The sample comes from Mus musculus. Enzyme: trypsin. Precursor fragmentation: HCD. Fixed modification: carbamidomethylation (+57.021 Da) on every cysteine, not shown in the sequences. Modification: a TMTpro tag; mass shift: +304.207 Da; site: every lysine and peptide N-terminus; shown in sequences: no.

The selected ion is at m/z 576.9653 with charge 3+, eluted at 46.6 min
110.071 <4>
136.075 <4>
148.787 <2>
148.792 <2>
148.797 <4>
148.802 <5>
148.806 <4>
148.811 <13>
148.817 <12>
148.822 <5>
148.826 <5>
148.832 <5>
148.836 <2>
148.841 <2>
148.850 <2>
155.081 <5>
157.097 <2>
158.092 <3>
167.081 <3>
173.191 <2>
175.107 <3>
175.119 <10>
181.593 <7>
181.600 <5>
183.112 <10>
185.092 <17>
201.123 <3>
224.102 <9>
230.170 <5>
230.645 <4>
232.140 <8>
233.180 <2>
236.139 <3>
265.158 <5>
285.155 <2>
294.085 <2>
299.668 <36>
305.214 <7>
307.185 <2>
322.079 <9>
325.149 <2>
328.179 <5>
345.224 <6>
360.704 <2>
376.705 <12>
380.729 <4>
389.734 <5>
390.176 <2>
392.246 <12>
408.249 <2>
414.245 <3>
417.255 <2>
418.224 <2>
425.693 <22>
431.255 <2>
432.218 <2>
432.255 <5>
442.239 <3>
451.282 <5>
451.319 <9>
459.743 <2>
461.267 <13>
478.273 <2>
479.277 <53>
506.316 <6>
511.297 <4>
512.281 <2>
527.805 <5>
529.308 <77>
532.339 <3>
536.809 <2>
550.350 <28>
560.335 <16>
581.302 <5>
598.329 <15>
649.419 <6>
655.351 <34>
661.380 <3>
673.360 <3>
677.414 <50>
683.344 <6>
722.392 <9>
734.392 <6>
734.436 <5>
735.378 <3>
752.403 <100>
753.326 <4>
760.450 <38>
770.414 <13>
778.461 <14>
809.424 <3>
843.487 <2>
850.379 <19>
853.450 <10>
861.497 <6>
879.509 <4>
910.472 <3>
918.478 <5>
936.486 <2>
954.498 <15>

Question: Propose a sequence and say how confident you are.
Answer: SSVVTTPGS[+79.9663]PSLGR, probability 99%

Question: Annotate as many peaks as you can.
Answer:
  175.12 y1
  232.14 y2
  345.22 y3
  432.26 y4
  529.31 y5
  265.16 y5^2
  753.33 y7
  850.38 y8
  425.69 y8^2
  392.25 b1
  479.28 b2
  677.41 b4
  778.46 b5
  879.51 b6
  158.09 y1-NH3
  414.25 y4-H2O
  511.30 y5-H2O
  512.28 y5-NH3
  598.33 y6-H3PO4
  299.67 y6-H3PO4^2
  655.35 y7-H3PO4
  328.18 y7-H3PO4^2
  752.40 y8-H3PO4
  376.71 y8-H3PO4^2
  853.45 y9-H3PO4
  954.50 y10-H3PO4
  461.27 b2-H2O
  560.34 b3-H2O
  760.45 b5-H2O
  861.50 b6-H2O
  451.28 a2
  550.35 a3
  649.42 a4
  155.08 int(PG)
  157.10 int(PS-CO)
  167.08 int(PS-H2O)
  183.11 int(VT-H2O)
  185.09 int(PS)
  201.12 int(VT)
  322.08 int(PGS[+79.9663])
  305.21 cleaved tag